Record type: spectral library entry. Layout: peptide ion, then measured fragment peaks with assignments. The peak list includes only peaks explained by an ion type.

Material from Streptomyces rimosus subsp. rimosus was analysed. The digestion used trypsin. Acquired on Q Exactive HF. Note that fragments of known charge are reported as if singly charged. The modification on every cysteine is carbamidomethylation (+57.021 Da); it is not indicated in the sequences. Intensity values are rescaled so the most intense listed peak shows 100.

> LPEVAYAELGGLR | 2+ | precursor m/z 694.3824
productMz: 102.056; intensity: 11; id: E immonium
productMz: 136.076; intensity: 43; id: Y immonium
productMz: 143.118; intensity: 8; id: int VA-CO
productMz: 171.113; intensity: 8; id: int VA
productMz: 175.120; intensity: 38; id: y1
productMz: 183.150; intensity: 23; id: a2
productMz: 199.108; intensity: 22; id: int PE-CO
productMz: 201.124; intensity: 56; id: int EV-CO
productMz: 211.145; intensity: 23; id: b2
productMz: 227.103; intensity: 68; id: int PE
productMz: 229.118; intensity: 18; id: int EV
productMz: 326.171; intensity: 36; id: int PEV
productMz: 340.187; intensity: 36; id: b3
productMz: 397.210; intensity: 17; id: int PEVA
productMz: 402.246; intensity: 7; id: y4
productMz: 439.259; intensity: 8; id: b4
productMz: 515.330; intensity: 14; id: y5
productMz: 644.375; intensity: 17; id: y6
productMz: 715.412; intensity: 44; id: y7
productMz: 861.445; intensity: 28; id: y8-NH3
productMz: 878.474; intensity: 71; id: y8
productMz: 949.512; intensity: 100; id: y9
productMz: 1048.581; intensity: 54; id: y10
productMz: 1177.625; intensity: 48; id: y11
productMz: 1274.677; intensity: 31; id: y12
Est. probability: 99%

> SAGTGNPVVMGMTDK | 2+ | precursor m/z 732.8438
productMz: 129.103; intensity: 13; id: y1-H2O
productMz: 131.082; intensity: 28; id: a2
productMz: 147.114; intensity: 11; id: y1
productMz: 159.077; intensity: 30; id: b2
productMz: 198.086; intensity: 6; id: b3-H2O
productMz: 216.099; intensity: 13; id: b3
productMz: 230.115; intensity: 11; id: int AGT
productMz: 262.139; intensity: 5; id: y2
productMz: 317.144; intensity: 10; id: b4
productMz: 356.154; intensity: 7; id: b5-H2O
productMz: 363.189; intensity: 11; id: y3
productMz: 470.200; intensity: 9; id: b6-H2O
productMz: 471.184; intensity: 6; id: b6-NH3
productMz: 489.247; intensity: 11; id: y9^2
productMz: 551.251; intensity: 29; id: y5
productMz: 682.292; intensity: 47; id: y6
productMz: 781.359; intensity: 36; id: y7
productMz: 880.436; intensity: 8; id: y8
productMz: 977.482; intensity: 100; id: y9
productMz: 1091.506; intensity: 10; id: y10
productMz: 1148.539; intensity: 16; id: y11
Est. probability: 99%

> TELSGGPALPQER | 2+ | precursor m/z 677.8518
productMz: 101.072; intensity: 3; id: Q immonium
productMz: 102.056; intensity: 3; id: E immonium
productMz: 141.103; intensity: 2; id: int PA-CO
productMz: 155.082; intensity: 2; id: int GP
productMz: 169.098; intensity: 5; id: int PA
productMz: 173.129; intensity: 5; id: int LS-CO
productMz: 175.119; intensity: 13; id: y1
productMz: 201.124; intensity: 9; id: int LS
productMz: 203.103; intensity: 47; id: a2
productMz: 213.087; intensity: 4; id: b2-H2O
productMz: 226.119; intensity: 4; id: int PQ
productMz: 231.098; intensity: 100; id: b2
productMz: 283.141; intensity: 2; id: int GGPA
productMz: 304.161; intensity: 3; id: y2
productMz: 326.172; intensity: 4; id: b3-H2O
productMz: 344.183; intensity: 11; id: b3
productMz: 355.162; intensity: 2; id: int PQE
productMz: 431.219; intensity: 4; id: b4
productMz: 470.229; intensity: 2; id: b5-H2O
productMz: 512.248; intensity: 13; id: y4-NH3
productMz: 527.248; intensity: 6; id: b6-H2O
productMz: 529.275; intensity: 90; id: y4
productMz: 642.360; intensity: 16; id: y5
productMz: 695.340; intensity: 3; id: b8-H2O
productMz: 713.397; intensity: 6; id: y6
productMz: 810.449; intensity: 68; id: y7
productMz: 867.474; intensity: 30; id: y8
productMz: 924.491; intensity: 66; id: y9
productMz: 993.517; intensity: 2; id: y10-H2O
productMz: 1011.524; intensity: 97; id: y10
productMz: 1124.608; intensity: 32; id: y11
Est. probability: 99%